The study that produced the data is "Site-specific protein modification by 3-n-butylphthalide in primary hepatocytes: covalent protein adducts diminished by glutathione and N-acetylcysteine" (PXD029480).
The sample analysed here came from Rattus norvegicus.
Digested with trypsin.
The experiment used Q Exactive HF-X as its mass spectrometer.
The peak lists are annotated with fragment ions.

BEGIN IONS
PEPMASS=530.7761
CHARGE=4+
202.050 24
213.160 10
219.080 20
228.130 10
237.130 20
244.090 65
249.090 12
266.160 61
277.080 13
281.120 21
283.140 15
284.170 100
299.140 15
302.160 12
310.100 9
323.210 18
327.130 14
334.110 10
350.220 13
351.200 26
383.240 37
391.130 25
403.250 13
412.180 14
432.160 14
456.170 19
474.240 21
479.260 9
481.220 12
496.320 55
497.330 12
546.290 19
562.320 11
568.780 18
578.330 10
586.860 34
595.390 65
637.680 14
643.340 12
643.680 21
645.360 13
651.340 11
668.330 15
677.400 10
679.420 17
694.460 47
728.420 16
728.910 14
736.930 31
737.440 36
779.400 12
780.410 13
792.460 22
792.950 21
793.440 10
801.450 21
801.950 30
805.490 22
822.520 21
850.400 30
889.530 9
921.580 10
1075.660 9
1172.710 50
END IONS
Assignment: no peptide assigned